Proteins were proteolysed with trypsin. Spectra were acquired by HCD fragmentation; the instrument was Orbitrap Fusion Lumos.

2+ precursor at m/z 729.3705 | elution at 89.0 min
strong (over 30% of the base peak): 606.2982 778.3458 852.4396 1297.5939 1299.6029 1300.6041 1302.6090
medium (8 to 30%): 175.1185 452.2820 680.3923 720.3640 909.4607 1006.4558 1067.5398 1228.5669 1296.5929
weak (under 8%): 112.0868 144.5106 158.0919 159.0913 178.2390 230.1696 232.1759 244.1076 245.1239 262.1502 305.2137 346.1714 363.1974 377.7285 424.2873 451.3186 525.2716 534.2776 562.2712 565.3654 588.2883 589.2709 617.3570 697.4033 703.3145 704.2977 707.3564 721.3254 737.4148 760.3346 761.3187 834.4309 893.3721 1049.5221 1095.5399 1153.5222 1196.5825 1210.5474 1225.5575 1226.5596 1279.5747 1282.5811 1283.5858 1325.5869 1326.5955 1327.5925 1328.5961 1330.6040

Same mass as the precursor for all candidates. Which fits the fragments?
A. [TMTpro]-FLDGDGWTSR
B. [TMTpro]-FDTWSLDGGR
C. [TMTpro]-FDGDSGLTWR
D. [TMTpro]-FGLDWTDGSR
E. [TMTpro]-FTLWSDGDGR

A, that is, [TMTpro]-FLDGDGWTSR.

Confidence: 0.99
Fragment annotation: 606.2982 is y5; 778.3458 is y7; 852.4396 is b5; 680.3923 is b3; 452.2820 is b1; 1006.4558 is y9; 909.4607 is b6; 175.1185 is y1; 720.3640 is precursor-H2O 2+; 1067.5398 is a7; 159.0913 is Imm-W; 1095.5399 is b7; 565.3654 is b2; 893.3721 is y8; 346.1714 is y3-NH3; 305.2137 is tag ion; 424.2873 is a1; 245.1239 is y2-NH3; 158.0919 is y1-NH3; 1196.5825 is b8; 262.1502 is y2; 588.2883 is y5-H2O; 363.1974 is y3; 737.4148 is b4; 589.2709 is y5-NH3; 761.3187 is y7-NH3; 244.1076 is internal GW; 760.3346 is y7-H2O; 703.3145 is y6-H2O; 704.2977 is y6-NH3; 721.3254 is y6; 834.4309 is b5-H2O; 112.0868 is Imm-R-NH3